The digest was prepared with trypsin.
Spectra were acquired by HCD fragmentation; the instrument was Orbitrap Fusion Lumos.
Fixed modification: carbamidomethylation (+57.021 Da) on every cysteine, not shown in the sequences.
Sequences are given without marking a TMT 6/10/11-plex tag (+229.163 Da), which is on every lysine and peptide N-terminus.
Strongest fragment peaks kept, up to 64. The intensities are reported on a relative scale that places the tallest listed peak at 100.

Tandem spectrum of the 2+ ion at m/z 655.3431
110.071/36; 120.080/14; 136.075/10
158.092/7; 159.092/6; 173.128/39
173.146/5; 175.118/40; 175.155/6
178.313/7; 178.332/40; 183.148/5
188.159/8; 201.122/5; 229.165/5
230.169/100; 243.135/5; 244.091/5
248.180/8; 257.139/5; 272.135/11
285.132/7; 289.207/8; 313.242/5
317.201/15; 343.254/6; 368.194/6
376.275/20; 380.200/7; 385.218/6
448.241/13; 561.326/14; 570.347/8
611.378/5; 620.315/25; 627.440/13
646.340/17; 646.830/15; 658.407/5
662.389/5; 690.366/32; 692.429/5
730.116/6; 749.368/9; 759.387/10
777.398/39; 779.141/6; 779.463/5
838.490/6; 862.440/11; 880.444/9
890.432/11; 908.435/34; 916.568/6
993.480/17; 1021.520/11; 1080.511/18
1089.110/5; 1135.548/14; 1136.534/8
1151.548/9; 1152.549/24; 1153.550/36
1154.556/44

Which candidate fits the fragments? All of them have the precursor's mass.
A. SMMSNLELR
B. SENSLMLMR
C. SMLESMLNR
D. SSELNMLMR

SMLESMLNR, candidate C.

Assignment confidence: 0.99
Ions assigned: 158.092 = y1-NH3+, 175.118 = y1+, 230.169 = intact tag, 272.135 = y2-NH3+, 289.207 = a1+, 317.201 = b1+, 385.218 = y3-NH3+, 448.241 = b2+, 561.326 = b3+, 620.315 = y5+, 646.340 = prec-H2O++, 646.830 = prec-NH3++, 690.366 = b4+, 759.387 = b5-H2O+, 777.398 = b5+, 862.440 = y7+, 880.444 = a6+, 890.432 = b6-H2O+, 908.435 = b6+, 993.480 = y8+, 1021.520 = b7+